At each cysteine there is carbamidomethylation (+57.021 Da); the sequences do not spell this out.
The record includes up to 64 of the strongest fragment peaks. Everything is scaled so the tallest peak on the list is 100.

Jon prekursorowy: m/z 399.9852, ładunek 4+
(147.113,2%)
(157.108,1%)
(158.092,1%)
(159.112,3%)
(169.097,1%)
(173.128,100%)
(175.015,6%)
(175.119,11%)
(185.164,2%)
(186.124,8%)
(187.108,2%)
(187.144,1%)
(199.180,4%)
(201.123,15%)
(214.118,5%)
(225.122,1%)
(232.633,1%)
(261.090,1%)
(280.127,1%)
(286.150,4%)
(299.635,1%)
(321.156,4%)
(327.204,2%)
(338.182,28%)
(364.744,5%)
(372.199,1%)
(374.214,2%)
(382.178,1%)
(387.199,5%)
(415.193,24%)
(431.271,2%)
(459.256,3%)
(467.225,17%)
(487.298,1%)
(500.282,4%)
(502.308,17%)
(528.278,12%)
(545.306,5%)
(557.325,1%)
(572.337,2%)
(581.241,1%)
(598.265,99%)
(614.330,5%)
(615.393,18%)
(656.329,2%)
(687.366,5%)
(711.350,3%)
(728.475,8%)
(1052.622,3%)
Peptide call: REELQNVIIAQRK
Posterior probability: 99%
Other candidates: none close
Error: +0.6 ppm
Share of listed intensity explained: 23%
Bonds covered: 9 of 12
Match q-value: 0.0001
Protein: Large ribosomal subunit protein eL36 (rpl-36, P49181)
Taxon: Caenorhabditis elegans
Measured neutral mass: 1595.912 Da
Fragment matches: 147.113 = y1+, 286.150 = b2+, 327.204 = internal-NVI, 364.744 = y6++, 387.199 = a3+, 415.193 = b3+, 431.271 = y3+, 500.282 = a4+, 502.308 = y4+, 528.278 = b4+, 615.393 = y5+, 656.329 = b5+, 728.475 = y6+, 1052.622 = y9-NH3+

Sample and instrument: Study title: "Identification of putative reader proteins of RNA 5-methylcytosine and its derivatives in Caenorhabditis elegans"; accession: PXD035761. Origin (species): Caenorhabditis elegans. Conditions of this sample: material: whole worm lysate, RNA bait pulldown; time: gravid adult; medium: NGM plates with E. coli HB101. Cleavage enzyme: trypsin. MS/MS acquired on Q Exactive. Fragment peaks have been charge-reduced to 1+ wherever their charge could be determined.